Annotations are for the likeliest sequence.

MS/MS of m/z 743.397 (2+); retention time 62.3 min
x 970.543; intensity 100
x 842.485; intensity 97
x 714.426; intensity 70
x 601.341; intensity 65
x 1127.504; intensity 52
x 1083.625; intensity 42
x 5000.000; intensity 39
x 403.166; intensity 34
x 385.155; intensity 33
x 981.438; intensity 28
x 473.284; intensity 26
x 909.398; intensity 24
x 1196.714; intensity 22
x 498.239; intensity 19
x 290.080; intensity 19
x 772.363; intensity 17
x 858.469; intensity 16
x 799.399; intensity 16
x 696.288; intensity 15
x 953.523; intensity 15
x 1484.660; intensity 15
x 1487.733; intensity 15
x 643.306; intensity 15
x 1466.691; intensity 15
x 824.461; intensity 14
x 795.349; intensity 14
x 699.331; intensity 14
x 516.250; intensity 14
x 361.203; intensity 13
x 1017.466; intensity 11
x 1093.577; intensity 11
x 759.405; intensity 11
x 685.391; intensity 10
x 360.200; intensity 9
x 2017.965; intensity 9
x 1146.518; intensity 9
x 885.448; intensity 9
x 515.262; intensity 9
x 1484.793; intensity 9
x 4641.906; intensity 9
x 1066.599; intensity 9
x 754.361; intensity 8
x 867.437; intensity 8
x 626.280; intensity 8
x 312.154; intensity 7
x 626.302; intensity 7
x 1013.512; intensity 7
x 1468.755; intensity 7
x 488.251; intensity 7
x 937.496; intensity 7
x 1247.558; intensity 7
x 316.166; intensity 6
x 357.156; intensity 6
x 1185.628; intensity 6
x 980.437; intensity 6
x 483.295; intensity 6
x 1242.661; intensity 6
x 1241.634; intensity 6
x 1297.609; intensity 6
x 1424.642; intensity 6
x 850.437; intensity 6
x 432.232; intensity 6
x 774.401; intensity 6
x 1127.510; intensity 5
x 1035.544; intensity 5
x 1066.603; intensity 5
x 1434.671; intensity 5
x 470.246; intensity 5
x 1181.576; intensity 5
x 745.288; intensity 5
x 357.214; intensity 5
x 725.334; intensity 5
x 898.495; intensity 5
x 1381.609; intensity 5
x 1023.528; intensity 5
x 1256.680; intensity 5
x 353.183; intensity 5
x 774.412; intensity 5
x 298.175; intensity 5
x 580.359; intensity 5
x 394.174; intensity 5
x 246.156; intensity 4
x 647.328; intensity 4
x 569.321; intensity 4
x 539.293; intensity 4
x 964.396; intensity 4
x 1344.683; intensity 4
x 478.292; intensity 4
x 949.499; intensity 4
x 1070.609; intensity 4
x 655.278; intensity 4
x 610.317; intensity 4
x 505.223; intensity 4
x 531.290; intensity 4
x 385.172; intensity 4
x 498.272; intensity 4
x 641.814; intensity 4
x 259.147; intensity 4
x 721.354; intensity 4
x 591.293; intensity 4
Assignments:
mz,ion
246.156,y2
360.200,y3
473.284,y4
601.341,y5
714.426,y6
842.485,y7
970.543,y8
1083.625,y9
1196.714,y10
290.080,b2
403.166,b3
516.250,b4
772.363,b6
885.448,b7
1013.512,b8
953.523,y8-NH3
1066.599,y9-NH3
385.155,b3-H2O
498.239,b4-H2O
626.302,b5-H2O
754.361,b6-H2O
867.437,b7-H2O
488.251,a4
483.295,int(LLQQ)
515.262,int(C(cam)LLQ)
Candidate: EC(cam)LLQQLQINAR, 0.99
Modified residues: carbamidomethylation on C2 | Elemental formula: C62H108N20O20S | Calculated mass: 1484.7769 Da | Bonds covered: 9 of 11 | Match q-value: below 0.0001 | Observed mass: 1484.779 Da | Residues whose order the peaks leave open: E1-C2, A11-R12

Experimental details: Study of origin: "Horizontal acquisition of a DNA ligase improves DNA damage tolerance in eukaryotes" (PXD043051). The specimen is from Adineta vaga. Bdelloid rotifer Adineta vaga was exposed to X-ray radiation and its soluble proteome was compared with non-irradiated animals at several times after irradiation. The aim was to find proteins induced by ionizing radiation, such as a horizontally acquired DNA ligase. Experimental condition: material: whole animal soluble protein extract. The sample was digested using trypsin. Which instrument? timsTOF Pro.